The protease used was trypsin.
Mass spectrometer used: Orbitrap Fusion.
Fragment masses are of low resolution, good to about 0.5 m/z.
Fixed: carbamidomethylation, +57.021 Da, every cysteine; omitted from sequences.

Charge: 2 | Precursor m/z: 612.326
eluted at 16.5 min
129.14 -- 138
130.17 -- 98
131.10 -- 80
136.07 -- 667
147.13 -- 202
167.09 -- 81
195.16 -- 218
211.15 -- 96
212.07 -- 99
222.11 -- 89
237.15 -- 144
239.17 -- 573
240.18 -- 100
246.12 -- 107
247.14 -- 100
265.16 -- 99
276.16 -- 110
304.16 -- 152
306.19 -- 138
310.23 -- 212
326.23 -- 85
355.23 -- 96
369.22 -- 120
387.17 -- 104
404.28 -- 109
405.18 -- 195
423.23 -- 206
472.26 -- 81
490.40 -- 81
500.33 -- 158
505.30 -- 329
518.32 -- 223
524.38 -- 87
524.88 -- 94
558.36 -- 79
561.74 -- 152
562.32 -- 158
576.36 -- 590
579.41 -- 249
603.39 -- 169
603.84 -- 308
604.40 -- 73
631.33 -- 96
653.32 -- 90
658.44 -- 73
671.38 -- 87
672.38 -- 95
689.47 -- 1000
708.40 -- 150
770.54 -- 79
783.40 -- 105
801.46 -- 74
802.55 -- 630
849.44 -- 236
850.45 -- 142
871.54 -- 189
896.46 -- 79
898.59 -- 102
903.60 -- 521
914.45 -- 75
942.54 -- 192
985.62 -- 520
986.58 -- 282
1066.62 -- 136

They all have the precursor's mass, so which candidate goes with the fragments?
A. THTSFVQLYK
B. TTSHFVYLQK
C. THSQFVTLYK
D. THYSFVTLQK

Option C. How many b and y ions match? 8 for A, 2 for B, 12 for C and 4 for D.

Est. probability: 99%
Fragment matches:
y1-H2O+: 129.14
immonium Y: 136.07
y1+: 147.13
a2+: 211.15
b2+: 239.17
y2+: 310.23
b3+: 326.23
y3+: 423.23
y4+: 524.38
precursor-H2O++: 603.39
a6+: 672.38
y6+: 770.54
b7-H2O+: 783.40
b7+: 801.46
b8-H2O+: 896.46
y7+: 898.59
b8+: 914.45
y8+: 985.62
y8+ isotope: 986.58